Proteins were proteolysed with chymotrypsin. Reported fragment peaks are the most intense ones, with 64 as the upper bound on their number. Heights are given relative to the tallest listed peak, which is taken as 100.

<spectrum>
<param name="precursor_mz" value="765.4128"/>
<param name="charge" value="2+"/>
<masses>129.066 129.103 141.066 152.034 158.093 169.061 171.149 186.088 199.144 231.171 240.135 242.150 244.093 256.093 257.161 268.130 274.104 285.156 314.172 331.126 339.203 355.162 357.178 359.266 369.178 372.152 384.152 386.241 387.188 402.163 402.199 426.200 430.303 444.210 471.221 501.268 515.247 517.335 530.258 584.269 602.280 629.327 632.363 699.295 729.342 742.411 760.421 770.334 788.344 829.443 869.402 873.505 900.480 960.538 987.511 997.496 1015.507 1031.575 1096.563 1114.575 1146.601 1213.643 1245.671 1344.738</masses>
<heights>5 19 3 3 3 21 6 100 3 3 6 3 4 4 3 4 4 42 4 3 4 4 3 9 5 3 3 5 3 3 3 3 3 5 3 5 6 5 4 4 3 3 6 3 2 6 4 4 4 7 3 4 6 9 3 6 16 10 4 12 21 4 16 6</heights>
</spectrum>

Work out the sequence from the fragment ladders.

The precursor has m/z 765.4128 and charge 2+, which gives a neutral mass of 1528.811 Da.

y series, reading in from the C-terminus, initial value water plus a proton (19.018):
y2 231.171: +212.153 = tentatively L/I + V, order unknown
y3 359.266: +128.095 = K
y4 430.303: +71.037 = A
y5 517.335: +87.032 = S
y6 632.363: +115.028 = D
y7 760.421: +128.058 = Q
y8 873.505: +113.084 = L/I
y9 960.538: +87.033 = S
y10 1031.575: +71.037 = A
y11 1146.601: +115.026 = D
y12 1245.671: +99.070 = V
y13 1344.738: +99.067 = V
What is left from the last y ion to MH+: 185.08 = tentatively A + N, or G + Q, order unknown

b series, read from the N-terminus, beginning at a proton (1.007):
b2 186.088: +185.081 = tentatively A + N, or G + Q, order unknown
b3 285.156: +99.068 = V

Partial sequence: <gap 185.081>VVDASLQDSAK<gap 212.153>. Read L as L or I.

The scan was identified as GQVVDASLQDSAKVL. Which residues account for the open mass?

185.081: GQ, 185.080 by calculation
212.153: VL, 212.152 by calculation
Total: 1528.810 Da calculated, 1528.811 Da from the precursor.

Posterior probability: 0.99
Fragment matches: 231.171 -> y2; 359.266 -> y3; 430.303 -> y4; 517.335 -> y5; 632.363 -> y6; 760.421 -> y7; 873.505 -> y8; 960.538 -> y9; 1031.575 -> y10; 1146.601 -> y11; 1245.671 -> y12; 1344.738 -> y13; 186.088 -> b2; 285.156 -> b3; 742.411 -> y7-H2O; 169.061 -> b2-NH3; 268.130 -> b3-NH3; 158.093 -> a2; 257.161 -> a3; 171.149 -> internal VV-CO; 199.144 -> internal VV; 242.150 -> internal LQ; 244.093 -> internal QD; 256.093 -> internal DAS-H2O; 274.104 -> internal DAS; 314.172 -> internal VVD; 331.126 -> internal QDS; 357.178 -> internal LQD; 386.241 -> internal SAKV; 387.188 -> internal DASL; 402.163 -> internal QDSA; 402.199 -> internal DSAK; 444.210 -> internal SLQD